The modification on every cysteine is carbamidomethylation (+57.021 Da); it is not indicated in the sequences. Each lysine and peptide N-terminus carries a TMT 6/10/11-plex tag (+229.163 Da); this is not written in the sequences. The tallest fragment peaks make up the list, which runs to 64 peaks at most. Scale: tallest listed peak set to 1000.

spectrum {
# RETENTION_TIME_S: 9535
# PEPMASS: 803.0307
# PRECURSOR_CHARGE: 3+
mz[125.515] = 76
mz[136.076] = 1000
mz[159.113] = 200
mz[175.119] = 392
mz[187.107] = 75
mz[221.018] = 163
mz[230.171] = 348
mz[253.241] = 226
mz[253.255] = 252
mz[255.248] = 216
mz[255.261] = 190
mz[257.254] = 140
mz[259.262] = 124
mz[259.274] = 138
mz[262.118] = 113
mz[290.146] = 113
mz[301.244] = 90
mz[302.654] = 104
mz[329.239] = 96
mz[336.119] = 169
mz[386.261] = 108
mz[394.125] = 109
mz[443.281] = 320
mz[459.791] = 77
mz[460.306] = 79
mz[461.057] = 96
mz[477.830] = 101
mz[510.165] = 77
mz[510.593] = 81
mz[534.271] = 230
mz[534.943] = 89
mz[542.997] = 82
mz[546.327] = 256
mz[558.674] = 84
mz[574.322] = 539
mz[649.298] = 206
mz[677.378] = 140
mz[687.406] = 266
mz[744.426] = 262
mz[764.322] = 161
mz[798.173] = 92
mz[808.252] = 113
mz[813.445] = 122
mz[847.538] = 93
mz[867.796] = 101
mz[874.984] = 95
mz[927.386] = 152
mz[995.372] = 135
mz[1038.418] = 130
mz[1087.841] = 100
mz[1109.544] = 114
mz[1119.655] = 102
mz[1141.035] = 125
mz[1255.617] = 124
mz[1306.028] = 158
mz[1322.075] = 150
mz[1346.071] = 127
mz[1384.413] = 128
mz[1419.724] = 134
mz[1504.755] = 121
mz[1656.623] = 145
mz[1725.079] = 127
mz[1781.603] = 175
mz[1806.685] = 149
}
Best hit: VGGMLGSYDNEQYDDMIDR [near certain, 99%]
Formula: C98[13C]4H156N25[15N]O37S2
Calculated mass: 2406.0671 Da
Precursor error: +1.3 ppm
Explained intensity: 47%
Species: Mytilus galloprovincialis
Observed mass: 2406.070 Da
Residues whose order the peaks leave open: S7-D9, N10-Q12, M16-I17
Matched peaks: 175.12 = y1+, 290.15 = y2+, 534.27 = y4+, 649.30 = y5+, 764.32 = y6+, 927.39 = y7+, 329.24 = b1+, 386.26 = b2+, 443.28 = b3+, 574.32 = b4+, 687.41 = b5+, 744.43 = b6+, 1109.54 = b9+, 1038.42 = y8-NH3+, 813.45 = b7-H2O+, 301.24 = a1+, 546.33 = a4+, 394.13 = int. YDD, 136.08 = Y immonium, 230.17 = tag ion

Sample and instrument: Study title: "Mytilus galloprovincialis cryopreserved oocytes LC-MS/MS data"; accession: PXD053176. The sample was taken from Mytilus galloprovincialis. Sample details: material: oocytes; multiplexed conditions: seawater control, DMSO 1.5 M, ethylene glycol 1.5 M, each cryoprotectant with flash freezing or monitored slow freezing; fraction: 2. The proteins were cleaved with trypsin. Recorded on LTQ Orbitrap Elite.